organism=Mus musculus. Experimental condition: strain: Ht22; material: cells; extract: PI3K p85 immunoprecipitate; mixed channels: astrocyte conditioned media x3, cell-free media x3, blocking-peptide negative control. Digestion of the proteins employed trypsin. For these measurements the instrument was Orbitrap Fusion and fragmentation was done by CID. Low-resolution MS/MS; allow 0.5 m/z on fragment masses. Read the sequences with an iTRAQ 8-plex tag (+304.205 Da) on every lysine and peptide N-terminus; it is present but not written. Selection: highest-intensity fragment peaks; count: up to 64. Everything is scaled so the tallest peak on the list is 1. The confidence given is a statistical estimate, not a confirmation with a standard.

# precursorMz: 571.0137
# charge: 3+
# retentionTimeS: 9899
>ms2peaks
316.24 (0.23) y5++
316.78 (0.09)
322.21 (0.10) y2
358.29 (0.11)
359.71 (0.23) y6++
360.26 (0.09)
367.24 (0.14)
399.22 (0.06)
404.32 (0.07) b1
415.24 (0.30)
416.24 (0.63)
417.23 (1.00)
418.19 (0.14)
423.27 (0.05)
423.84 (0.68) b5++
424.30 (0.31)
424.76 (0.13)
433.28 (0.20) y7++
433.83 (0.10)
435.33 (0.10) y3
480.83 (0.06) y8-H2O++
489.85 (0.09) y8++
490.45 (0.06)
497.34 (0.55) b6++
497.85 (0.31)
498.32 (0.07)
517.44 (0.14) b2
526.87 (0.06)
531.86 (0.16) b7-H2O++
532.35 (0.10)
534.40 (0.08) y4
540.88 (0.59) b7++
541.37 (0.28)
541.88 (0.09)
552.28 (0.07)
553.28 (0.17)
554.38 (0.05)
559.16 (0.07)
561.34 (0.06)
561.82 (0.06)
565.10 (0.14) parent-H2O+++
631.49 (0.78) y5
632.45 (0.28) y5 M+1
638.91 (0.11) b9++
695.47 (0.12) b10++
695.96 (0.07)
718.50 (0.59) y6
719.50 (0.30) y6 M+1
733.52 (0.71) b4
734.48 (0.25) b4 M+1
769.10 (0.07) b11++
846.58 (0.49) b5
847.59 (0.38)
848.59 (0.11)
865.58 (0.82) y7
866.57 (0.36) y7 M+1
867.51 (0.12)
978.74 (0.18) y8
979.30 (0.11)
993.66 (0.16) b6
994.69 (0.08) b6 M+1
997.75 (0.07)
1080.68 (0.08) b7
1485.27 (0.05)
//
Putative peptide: VLSEIFSPVLFR [very likely]
Elemental formula: C75[13C]7H131N18[15N]O20; Monoisotopic mass: 1710.0023 Da; Share of listed intensity explained: 62%; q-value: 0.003; Observed mass: 1710.019 Da; Order not fixed by the main ion series: S3-E4